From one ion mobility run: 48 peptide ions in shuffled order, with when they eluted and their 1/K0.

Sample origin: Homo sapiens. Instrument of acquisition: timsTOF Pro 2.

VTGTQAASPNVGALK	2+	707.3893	44.6	1.012
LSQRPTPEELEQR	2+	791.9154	38.7	1.066
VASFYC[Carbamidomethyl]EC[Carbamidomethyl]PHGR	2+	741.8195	36.7	1.028
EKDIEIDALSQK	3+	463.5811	49.8	0.794
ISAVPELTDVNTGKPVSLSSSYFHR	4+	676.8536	74.3	0.966
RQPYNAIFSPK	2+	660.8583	52.3	0.997
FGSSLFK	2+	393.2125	54.4	0.745
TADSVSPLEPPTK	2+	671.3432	50.3	0.996
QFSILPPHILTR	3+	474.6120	76.5	0.838
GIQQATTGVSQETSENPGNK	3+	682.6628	40.8	0.951
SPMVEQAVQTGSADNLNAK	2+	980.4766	55.7	1.158
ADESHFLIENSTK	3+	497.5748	47.2	0.777
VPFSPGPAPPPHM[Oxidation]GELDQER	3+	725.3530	54.2	0.936
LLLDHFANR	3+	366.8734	53.5	0.749
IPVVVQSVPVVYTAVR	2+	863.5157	82.4	1.130
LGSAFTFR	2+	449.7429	57.3	0.812
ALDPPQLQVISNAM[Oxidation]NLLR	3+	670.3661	94.4	0.924
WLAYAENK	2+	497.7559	47.1	0.855
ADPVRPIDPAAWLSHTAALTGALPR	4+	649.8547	92.6	0.925
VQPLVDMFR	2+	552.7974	75.0	0.902
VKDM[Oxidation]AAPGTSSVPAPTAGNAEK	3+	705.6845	37.9	0.918
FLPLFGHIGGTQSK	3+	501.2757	71.0	0.810
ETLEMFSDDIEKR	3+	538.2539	63.1	0.820
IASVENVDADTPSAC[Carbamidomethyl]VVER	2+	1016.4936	60.1	1.199
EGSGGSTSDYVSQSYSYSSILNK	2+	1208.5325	69.8	1.281
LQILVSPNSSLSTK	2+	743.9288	66.9	1.048
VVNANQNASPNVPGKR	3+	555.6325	29.0	0.851
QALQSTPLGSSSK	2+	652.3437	39.4	0.980
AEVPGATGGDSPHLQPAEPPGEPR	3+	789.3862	53.3	0.967
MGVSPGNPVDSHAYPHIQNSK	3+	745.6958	49.9	0.939
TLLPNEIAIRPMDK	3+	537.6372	68.8	0.873
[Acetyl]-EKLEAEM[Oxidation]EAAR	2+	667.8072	44.4	0.979
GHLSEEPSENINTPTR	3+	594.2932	38.8	0.864
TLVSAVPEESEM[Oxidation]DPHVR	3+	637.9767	52.0	0.940
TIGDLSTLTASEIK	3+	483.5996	72.6	0.842
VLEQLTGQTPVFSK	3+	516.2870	68.6	0.809
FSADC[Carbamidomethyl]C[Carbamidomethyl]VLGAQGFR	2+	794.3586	65.3	1.049
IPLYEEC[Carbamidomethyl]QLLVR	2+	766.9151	75.8	1.077
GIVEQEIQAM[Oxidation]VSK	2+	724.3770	58.7	1.012
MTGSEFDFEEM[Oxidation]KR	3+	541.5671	49.8	0.849
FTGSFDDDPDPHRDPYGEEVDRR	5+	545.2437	50.2	0.865
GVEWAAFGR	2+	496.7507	62.4	0.843
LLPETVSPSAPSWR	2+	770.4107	68.1	1.048
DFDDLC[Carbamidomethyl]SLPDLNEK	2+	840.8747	80.1	1.080
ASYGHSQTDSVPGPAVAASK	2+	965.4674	38.7	1.162
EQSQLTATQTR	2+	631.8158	33.0	0.949
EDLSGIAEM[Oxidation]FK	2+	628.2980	71.1	0.945
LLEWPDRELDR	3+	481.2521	63.2	0.772